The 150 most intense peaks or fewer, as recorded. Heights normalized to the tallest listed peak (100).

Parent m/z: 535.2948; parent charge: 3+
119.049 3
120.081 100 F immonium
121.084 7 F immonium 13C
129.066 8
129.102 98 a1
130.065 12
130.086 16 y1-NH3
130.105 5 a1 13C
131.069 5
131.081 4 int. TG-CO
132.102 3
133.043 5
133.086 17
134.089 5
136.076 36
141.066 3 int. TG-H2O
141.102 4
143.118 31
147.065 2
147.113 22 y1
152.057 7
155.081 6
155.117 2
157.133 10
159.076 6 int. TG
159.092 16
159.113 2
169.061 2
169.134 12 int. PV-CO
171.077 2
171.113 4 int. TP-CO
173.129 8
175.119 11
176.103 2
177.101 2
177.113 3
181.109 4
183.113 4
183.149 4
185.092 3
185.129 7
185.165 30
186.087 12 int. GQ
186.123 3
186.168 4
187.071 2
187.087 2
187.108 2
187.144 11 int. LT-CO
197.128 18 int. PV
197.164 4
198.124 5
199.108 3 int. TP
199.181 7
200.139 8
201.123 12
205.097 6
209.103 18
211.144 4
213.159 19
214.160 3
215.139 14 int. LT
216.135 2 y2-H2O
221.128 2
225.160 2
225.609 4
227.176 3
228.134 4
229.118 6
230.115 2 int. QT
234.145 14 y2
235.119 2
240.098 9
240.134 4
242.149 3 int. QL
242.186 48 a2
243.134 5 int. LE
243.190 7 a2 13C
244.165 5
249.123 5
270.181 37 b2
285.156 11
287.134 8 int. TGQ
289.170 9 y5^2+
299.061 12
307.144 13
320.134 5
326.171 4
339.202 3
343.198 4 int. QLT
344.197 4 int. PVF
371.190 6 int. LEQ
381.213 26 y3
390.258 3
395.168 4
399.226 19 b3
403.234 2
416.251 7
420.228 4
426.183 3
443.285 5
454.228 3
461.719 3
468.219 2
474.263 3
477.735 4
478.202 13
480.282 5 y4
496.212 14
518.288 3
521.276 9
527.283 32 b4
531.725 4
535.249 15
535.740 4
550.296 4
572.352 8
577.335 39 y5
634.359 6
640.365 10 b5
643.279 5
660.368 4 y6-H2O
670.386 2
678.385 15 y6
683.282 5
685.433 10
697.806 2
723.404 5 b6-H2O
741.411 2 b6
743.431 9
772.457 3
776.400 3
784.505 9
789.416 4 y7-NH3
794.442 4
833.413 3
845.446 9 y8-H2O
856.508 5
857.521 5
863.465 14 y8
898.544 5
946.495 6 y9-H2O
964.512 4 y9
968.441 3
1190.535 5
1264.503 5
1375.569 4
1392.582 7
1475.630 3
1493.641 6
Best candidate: (+57.02)-VLEQLTGQTPVFSK, 70%

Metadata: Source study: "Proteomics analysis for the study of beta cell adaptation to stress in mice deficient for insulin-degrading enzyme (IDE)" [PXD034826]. Species: Mus musculus. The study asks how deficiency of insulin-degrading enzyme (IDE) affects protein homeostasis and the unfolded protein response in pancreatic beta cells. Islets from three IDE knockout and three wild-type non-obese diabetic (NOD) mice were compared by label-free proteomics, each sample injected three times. Experimental condition: strain: NOD; material: pancreatic islets. Enzyme used for proteolysis: trypsin. Instrument | timsTOF. Fragment m/z values are singly charged equivalents where a charge could be assigned, and as recorded otherwise.